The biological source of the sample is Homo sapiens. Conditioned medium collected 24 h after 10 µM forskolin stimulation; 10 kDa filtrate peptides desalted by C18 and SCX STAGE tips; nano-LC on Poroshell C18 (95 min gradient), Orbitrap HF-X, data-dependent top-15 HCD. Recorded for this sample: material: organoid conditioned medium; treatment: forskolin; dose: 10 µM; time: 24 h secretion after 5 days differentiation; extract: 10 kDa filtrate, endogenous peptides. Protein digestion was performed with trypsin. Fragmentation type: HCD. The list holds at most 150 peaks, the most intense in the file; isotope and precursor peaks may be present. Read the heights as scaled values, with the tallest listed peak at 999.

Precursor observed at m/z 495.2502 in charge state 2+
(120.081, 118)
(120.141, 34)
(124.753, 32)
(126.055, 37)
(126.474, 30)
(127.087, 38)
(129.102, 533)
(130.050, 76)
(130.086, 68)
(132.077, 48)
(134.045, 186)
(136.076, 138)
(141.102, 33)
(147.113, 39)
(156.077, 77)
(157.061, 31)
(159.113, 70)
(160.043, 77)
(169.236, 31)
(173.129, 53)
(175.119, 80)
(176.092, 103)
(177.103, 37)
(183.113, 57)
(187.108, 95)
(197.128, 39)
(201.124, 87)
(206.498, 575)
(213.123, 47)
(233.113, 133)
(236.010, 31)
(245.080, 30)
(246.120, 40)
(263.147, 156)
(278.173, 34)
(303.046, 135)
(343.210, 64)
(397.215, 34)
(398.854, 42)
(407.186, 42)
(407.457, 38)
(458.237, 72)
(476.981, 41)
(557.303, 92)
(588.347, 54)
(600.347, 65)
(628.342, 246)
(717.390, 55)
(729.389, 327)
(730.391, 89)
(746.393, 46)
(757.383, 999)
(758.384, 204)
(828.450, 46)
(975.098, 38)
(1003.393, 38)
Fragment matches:
134.045: y1 +D
233.113: y2 +V
187.108: b2 +SV
343.210: b3 +R
458.237: b4 +D
557.303: b5 +V
628.342: b6 +A
757.383: b7 +E
159.113: a2
600.347: a6
729.389: a7
730.391: a7 isotope
758.384: b7 isotope
Interpretation: SVRDVAEVD, 99%
Explained intensity: 44% | Cleavages seen: 7 of 8 | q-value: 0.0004 | Organism: Homo sapiens | Peptide ends: one end was not made by the enzyme | Residues the ladder does not order: S1-V2